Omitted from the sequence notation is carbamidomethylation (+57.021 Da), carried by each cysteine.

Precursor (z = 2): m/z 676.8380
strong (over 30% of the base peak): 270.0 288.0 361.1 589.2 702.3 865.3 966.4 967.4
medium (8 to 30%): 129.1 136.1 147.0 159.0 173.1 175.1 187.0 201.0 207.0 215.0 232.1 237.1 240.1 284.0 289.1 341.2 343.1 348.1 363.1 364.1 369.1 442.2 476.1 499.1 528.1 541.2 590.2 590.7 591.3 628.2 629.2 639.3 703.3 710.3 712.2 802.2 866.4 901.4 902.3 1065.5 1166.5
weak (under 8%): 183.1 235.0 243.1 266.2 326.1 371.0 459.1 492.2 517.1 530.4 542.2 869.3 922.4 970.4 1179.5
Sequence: GETVTYLIDEGR - 0.99
Mods: none | Calculated mass: 1351.6620 Da | Precursor error: -0.4 ppm | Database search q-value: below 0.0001 | Organism: Trichodesmium erythraeum | Observed mass: 1351.661 Da | Order taken from the database: G1-E2
Annotation: imm(Y) (136.1), a_2 (159.0), y_1 (175.1), b_2 (187.0), y_2-NH3 (215.0), y_2 (232.1), b_3-H2O (270.0), b_3 (288.0), y_3-H2O (343.1), y_3 (361.1), b_4-H2O (369.1), y_4-NH3 (459.1), y_4 (476.1), y_5 (589.2), y_5 isotope (590.2), y_6 (702.3), y_6 isotope (703.3), y_7 (865.3), y_7 isotope (866.4), y_8 (966.4), y_8 isotope (967.4), y_9 (1065.5), y_10 (1166.5)

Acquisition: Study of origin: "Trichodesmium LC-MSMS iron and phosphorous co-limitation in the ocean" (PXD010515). Material from Trichodesmium erythraeum IMS101 was analysed. Sample conditions: strain: IMS101. Proteolysis was carried out with trypsin. Instrument for these spectra: Orbitrap Fusion. Fragment masses are of low resolution, good to about 0.5 m/z.